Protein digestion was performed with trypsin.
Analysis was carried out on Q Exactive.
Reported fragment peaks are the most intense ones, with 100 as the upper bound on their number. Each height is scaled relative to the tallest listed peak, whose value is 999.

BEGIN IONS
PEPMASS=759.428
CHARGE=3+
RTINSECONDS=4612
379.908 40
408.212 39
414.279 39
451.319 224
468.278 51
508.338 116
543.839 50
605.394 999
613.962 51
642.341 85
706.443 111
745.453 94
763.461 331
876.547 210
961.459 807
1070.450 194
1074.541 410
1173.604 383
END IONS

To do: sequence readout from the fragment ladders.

With m/z 759.428 and charge 3+, the precursor has a neutral mass of 2275.262 Da.

The y-ion series, read from the C-terminus, with a start of 19.018 (water plus a proton):
y1 451.319: +432.301 = K(+304.21)
y2 508.338: +57.019 = G
y3 605.394: +97.056 = P
y4 706.443: +101.049 = T
y5 763.461: +57.018 = G
y6 876.547: +113.086 = L/I
From the last y ion to the whole peptide (MH+): 1399.72 = an unassigned stretch

From the N-terminus, the b series, with one proton (1.007) as its origin:
b1 468.278: +467.271 = Y with the terminal +304.21
b3 642.341: +174.063 = a gap consistent with S + S
b 961.459: +319.118 = an unassigned stretch
b 1074.541: +113.082 = L/I
b 1173.604: +99.063 = V

Given the precursor mass, the b ion at 1173.604 and the y ion at 876.547 break bonds that are 227.13 apart: maybe A + R, or L/I + N, or Q + V; order not shown

Result: [TMTpro]-Y[174.063][319.118]LV[227.13]LGTPGK[TMTpro], incomplete where a mass is shown. L is written for L/I.

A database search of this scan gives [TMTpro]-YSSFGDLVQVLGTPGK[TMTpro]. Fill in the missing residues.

SS weighs 174.064, for the gap of 174.063.
FGD weighs 319.117, for the gap of 319.118.
QV weighs 227.127, for the gap of 227.13.
Whole peptide: calculated 2275.271 Da, measured 2275.262.

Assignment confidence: 0.99
Peak annotations:
605.394: y3
961.459: b6
1074.541: b7
1173.604: b8
763.461: y5
451.319: y1
876.547: y6
508.338: y2
706.443: y4
745.453: y5-H2O
642.341: b3
468.278: b1